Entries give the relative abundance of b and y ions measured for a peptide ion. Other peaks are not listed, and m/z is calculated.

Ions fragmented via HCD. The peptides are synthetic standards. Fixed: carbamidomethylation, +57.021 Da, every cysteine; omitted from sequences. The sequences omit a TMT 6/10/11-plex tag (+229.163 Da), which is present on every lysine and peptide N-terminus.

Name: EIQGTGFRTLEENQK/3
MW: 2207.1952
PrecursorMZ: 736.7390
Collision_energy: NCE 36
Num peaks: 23
359.213 999 b1
376.276 599 y1
472.297 466 b2
504.334 266 y2
559.811 266 b8(2+)
600.355 333 b3
618.377 466 y3
657.377 200 b4
725.896 67 y10(2+)
731.399 733 b11(2+)
747.420 466 y4
758.425 200 b5
795.920 200 b12(2+)
804.931 266 y12(2+)
815.446 266 b6
852.941 67 b13(2+)
868.960 333 y13(2+)
876.462 266 y5
916.971 133 b14(2+)
925.502 400 y14(2+)
962.514 133 b7
989.547 200 y6
1090.594 133 y7

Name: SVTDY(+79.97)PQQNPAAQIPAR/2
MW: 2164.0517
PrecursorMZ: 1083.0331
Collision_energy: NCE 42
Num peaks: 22
175.119 460 y1
246.156 60 y2
317.202 919 b1
343.209 579 y3
416.271 380 b2
456.293 160 y4
517.318 160 b3
584.352 90 y5
632.345 999 b4
655.389 110 y6
726.426 30 y7
823.478 290 y8
875.375 220 b5
937.521 80 y9
972.428 10 b6
1065.580 50 y10
1100.486 30 b7
1193.639 10 y11
1228.545 10 b8
1290.691 150 y12
1342.588 20 b9
1533.721 30 y13

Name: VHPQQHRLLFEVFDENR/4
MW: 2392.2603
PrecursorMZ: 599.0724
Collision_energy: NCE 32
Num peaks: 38
175.119 240 y1
233.652 50 b2(2+)
282.179 10 b3(2+)
289.162 370 y2
329.239 749 b1
340.654 30 y5(2+)
346.208 80 b4(2+)
371.547 110 b7(3+)
409.242 80 b8(3+)
410.237 20 b5(2+)
418.204 480 y3
446.937 150 b9(3+)
466.298 999 b2
478.767 20 b6(2+)
495.960 70 b10(3+)
533.231 470 y4
538.974 160 b11(3+)
556.817 120 b7(2+)
613.359 100 b8(2+)
643.331 40 y15(3+)
669.901 190 b9(2+)
680.300 689 y5
691.409 50 b4
719.378 40 y11(2+)
743.436 150 b10(2+)
779.368 310 y6
787.907 110 y12(2+)
807.957 460 b11(2+)
819.467 70 b5
851.937 190 y13(2+)
857.491 80 b12(2+)
908.411 150 y7
915.966 100 y14(2+)
964.492 70 y15(2+)
988.539 20 b14(2+)
1055.479 110 y8
1168.563 40 y9
1281.647 50 y10

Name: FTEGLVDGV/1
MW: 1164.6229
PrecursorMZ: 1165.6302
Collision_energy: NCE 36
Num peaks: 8
377.239 529 b1
478.286 320 b2
607.329 490 b3
664.350 999 b4
777.434 599 b5
876.503 140 b6
991.530 310 b7
1048.551 40 b8

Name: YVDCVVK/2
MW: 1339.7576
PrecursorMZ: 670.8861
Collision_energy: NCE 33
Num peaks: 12
376.276 849 y1
393.234 739 b1
475.344 410 y2
492.302 340 b2
574.413 140 y3
607.329 999 b3
734.443 689 y4
767.360 170 b4
849.470 260 y5
866.428 200 b5
948.539 240 y6
965.496 180 b6

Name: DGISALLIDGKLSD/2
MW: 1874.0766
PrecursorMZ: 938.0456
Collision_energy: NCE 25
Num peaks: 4
748.440 999 y5
828.011 500 b12(2+)
871.527 500 b13(2+)
1127.651 500 b9

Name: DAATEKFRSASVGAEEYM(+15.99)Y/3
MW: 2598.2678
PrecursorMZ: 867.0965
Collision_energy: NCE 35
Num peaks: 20
182.081 190 y1
329.117 460 y2
345.197 444 b1
416.234 159 b2
487.271 127 b3
492.180 63 y3
537.813 95 b6(2+)
588.319 79 b4
611.348 48 b7(2+)
689.398 127 b8(2+)
717.362 111 b5
732.914 48 b9(2+)
768.433 79 b10(2+)
811.949 174 b11(2+)
861.483 143 b12(2+)
889.994 333 b13(2+)
925.512 349 b14(2+)
990.034 761 b15(2+)
1054.555 999 b16(2+)
1136.087 127 b17(2+)

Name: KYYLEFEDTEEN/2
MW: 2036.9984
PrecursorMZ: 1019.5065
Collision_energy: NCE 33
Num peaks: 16
133.061 70 y1
262.103 40 y2
587.428 130 b1
651.879 240 b6(2+)
716.400 340 b7(2+)
750.491 70 b2
773.913 999 b8(2+)
824.437 270 b9(2+)
888.958 290 b10(2+)
913.555 90 b3
953.480 170 b11(2+)
1026.639 90 b4
1155.681 140 b5
1302.750 50 b6
1431.792 40 b7
1546.819 50 b8

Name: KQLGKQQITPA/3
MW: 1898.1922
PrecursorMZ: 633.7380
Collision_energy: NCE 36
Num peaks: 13
187.108 999 y2
288.155 203 y3
294.218 72 b1(2+)
358.247 101 b2(2+)
414.789 87 b3(2+)
443.300 29 b4(2+)
587.428 43 b1
621.929 72 b5(2+)
685.958 101 b6(2+)
715.487 43 b2
749.987 362 b7(2+)
806.529 188 b8(2+)
857.053 217 b9(2+)